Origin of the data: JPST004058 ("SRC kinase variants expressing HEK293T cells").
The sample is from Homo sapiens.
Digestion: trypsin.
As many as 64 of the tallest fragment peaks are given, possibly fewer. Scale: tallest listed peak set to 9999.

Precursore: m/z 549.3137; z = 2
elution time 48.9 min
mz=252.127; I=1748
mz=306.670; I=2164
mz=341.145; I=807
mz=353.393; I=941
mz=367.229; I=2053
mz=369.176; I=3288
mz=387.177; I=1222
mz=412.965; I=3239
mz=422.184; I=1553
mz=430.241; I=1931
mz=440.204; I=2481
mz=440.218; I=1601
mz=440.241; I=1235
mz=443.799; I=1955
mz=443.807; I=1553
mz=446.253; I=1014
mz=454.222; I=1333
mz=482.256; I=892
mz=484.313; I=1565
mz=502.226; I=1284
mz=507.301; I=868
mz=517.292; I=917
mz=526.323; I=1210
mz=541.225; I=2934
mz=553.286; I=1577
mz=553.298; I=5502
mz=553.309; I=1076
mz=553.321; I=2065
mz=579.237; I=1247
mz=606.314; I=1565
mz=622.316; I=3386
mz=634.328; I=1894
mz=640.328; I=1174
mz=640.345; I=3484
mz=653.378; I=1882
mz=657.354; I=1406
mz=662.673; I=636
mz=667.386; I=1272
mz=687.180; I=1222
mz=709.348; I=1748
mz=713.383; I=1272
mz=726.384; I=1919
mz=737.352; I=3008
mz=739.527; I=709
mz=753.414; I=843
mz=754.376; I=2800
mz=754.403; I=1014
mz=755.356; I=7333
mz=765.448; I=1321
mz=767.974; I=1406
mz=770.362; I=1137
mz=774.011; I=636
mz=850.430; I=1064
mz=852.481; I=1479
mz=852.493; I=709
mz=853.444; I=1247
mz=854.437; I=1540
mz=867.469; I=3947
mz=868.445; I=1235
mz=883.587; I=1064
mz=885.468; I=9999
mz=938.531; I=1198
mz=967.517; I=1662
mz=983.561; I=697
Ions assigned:
446.253 y4
517.292 y5
885.468 y9
367.229 b4
765.448 b8
852.481 b9
713.383 y7-H2O
867.469 y9-H2O
868.445 y9-NH3
Match: VLPGVDALSNI [99%]
Mods: none; Elemental formula: C49H84N12O16; Calculated mass: 1096.6128 Da; Error: +0.0 ppm; Explained intensity: 19%; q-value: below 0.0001; Organism: Homo sapiens; Neutral mass: 1096.613 Da; Order taken from the database: V1-L2, P3-G4, V5-D6, N10-I11